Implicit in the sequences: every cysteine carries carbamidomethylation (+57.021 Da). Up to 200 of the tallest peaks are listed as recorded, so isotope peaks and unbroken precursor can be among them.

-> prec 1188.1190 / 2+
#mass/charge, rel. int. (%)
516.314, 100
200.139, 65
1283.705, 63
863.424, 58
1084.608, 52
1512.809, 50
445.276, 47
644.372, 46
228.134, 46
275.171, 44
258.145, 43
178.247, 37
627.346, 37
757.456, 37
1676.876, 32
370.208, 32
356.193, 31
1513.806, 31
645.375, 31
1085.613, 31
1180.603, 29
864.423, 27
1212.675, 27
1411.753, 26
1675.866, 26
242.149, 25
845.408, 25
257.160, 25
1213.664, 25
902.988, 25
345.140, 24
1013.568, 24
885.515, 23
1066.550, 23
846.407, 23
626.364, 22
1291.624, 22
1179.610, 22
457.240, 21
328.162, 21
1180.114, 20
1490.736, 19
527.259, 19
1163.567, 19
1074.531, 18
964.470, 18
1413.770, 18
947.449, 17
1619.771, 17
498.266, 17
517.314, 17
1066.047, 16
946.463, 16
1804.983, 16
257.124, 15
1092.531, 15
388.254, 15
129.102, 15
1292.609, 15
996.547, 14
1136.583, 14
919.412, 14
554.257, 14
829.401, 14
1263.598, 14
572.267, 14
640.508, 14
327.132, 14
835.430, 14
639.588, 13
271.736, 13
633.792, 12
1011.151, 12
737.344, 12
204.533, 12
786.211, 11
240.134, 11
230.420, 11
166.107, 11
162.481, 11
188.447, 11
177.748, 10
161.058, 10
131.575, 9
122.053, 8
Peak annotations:
y2 +QK: 275.171
y3 +I: 388.254
y4 +G: 445.276
y5 +A: 516.314
y6 +Q: 644.372
y7 +I: 757.456
y8 +Q: 885.515
y9 +Q: 1013.568
y10 +A: 1084.608
y11 +Q: 1212.675
y12 +A: 1283.705
y13 +Q: 1411.753
y14 +T: 1512.809
y15 +Y: 1675.866
b2 +NI: 228.134
b3 +Q: 356.193
b4 +T: 457.240
b5 +N[+0.9840]: 572.267
b7 +KY: 863.424
b8 +T: 964.470
b9 +Q: 1092.531
b10 +A: 1163.567
b11 +Q: 1291.624
y1-H2O: 129.102
y2-H2O: 257.160
y2-NH3: 258.145
y6-NH3: 627.346
y9-NH3: 996.547
y19-NH3 2+: 1066.047
b5-H2O: 554.257
b7-H2O: 845.408
b8-H2O: 946.463
b8-NH3: 947.449
b13-NH3 2+: 737.344
a2: 200.139
a7: 835.430
precursor-NH3 2+: 1179.610
int IQ: 242.149
int QQ: 257.124
int QTN[+0.9840]-H2O: 327.132
int QAQ: 328.162
int QTN[+0.9840]: 345.140
int QQI: 370.208
int QQIQ: 498.266
y5 13C: 517.314
y6 13C: 645.375
b7-H2O 13C: 846.407
b7 13C: 864.423
y19-NH3 2+ 13C: 1066.550
y10 13C: 1085.613
precursor-NH3 2+ 13C: 1180.114
y14 13C: 1513.806
y15 13C: 1676.876
Assignment: NIQTN[+0.9840]KYTQAQAQQIQAGIQK
How sure: high
Modifications: deamidation on N5
Elemental formula: C101H167N31O35
Theoretical neutral mass: 2374.2241 Da
Precursor error: -0.3 ppm
Order not fixed by the main ion series: N1-I2, Q20-K21

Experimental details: Organism(s): Prevotella intermedia ATCC 25611 = DSM 20706. Sample details: strain: ATCC 25611. Protease used: trypsin. The peptides were measured on Orbitrap Fusion Lumos.